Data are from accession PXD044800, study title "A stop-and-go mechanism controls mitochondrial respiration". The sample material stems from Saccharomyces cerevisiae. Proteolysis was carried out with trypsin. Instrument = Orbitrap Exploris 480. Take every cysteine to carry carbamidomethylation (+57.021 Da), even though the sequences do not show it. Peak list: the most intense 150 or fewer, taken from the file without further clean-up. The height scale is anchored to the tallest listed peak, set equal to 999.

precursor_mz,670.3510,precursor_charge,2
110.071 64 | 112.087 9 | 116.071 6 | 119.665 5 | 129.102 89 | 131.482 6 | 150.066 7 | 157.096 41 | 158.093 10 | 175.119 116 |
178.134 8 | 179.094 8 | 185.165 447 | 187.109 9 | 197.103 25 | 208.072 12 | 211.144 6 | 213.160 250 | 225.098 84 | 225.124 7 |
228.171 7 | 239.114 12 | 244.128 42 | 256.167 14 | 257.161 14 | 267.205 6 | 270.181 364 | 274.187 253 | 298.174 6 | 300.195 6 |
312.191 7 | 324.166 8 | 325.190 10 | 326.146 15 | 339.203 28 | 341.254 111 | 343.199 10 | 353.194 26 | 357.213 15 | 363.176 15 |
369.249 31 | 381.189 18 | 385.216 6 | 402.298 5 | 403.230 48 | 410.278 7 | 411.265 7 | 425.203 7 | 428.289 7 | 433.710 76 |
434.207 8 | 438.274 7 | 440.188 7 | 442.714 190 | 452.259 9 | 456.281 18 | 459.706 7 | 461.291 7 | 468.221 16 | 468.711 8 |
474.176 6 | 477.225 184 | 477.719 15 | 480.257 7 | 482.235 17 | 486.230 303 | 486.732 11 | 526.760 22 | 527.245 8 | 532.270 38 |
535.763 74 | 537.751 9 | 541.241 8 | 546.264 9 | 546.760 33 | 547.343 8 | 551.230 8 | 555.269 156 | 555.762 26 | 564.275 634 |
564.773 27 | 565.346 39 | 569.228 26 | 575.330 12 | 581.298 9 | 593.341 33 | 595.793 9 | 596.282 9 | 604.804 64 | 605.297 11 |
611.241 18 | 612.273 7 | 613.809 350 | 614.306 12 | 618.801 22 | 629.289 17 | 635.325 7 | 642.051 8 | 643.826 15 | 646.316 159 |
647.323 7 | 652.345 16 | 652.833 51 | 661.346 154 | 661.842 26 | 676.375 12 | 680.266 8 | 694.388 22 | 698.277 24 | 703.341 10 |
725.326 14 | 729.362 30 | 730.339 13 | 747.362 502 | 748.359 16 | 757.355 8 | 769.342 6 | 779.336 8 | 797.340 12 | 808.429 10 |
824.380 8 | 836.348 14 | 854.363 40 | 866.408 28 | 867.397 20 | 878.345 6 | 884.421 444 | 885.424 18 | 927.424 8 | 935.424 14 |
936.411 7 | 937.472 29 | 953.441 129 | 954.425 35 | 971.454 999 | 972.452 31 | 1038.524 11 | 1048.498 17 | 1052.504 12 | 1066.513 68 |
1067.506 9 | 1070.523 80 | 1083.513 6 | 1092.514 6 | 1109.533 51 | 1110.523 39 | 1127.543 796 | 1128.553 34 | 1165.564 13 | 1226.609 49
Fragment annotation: 110.071 immonium H | 112.087 immonium R-NH3 | 129.102 int(VG-CO) | 157.096 int(VG) | 158.093 y1-NH3 | 175.119 y1 | 185.165 a2 | 187.109 int(VS) | 197.103 int(SH-CO) | 213.160 b2 | 225.098 int(SH) | 239.114 int(HT) | 244.128 int(GVS) | 256.167 int(VGV) | 257.161 y2-NH3 | 270.181 b3 | 274.187 y2 | 324.166 int(VSH) | 326.146 int(SHT) | 341.254 a4 | 343.199 int(VGVS) | 369.249 b4 | 381.189 int(GVSH) | 385.216 y3-H2O | 403.230 y3 | 428.289 a5 | 433.710 y7-H2O++ | 438.274 b5-H2O | 440.188 int(SHTN) | 442.714 y7++ | 456.281 b5 | 477.225 y8-H2O++ | 477.719 y8-NH3++ | 486.230 y8++ | 486.732 y8++ isotope | 526.760 y9-H2O++ | 532.270 y4 | 535.763 y9++ | 555.269 y10-H2O++ | 555.762 y10-NH3++ | 564.275 y10++ | 564.773 y10++ isotope | 565.346 a6 | 575.330 b6-H2O | 593.341 b6 | 604.804 y11-H2O++ | 605.297 y11-NH3++ | 613.809 y11++ | 614.306 y11++ isotope | 629.289 y5-NH3 | 646.316 y5 | 647.323 y5 isotope | 661.346 prec-H2O++ | 661.842 prec-H2O++ isotope | 676.375 b7-H2O | 694.388 b7 | 730.339 y6-NH3 | 747.362 y6 | 748.359 y6 isotope | 808.429 b8 | 866.408 y7-H2O | 867.397 y7-NH3 | 884.421 y7 | 885.424 y7 isotope | 937.472 b9 | 953.441 y8-H2O | 954.425 y8-NH3 | 971.454 y8 | 972.452 y8 isotope | 1038.524 a10 | 1048.498 b10-H2O | 1052.504 y9-H2O | 1066.513 b10 | 1070.523 y9 | 1109.533 y10-H2O | 1110.523 y10-NH3 | 1127.543 y10 | 1128.553 y10 isotope | 1226.609 y11
Potential peptides:
#1 LVGVSHTNEEVR: almost certain, 99%
Modifications: none | Molecular formula: C56H94N18O20 | Calculated mass: 1338.6892 Da | Precursor error: -1.3 ppm | Share of listed intensity explained: 91% | From protein: Cytochrome c1, heme protein, mitochondrial (CYT1, P07143) | Protein positions: 115-126 | Taxon: Saccharomyces cerevisiae | Neutral mass: 1338.687 Da | Peptide ends: one end was not made by the enzyme | Stretches of unproven order: none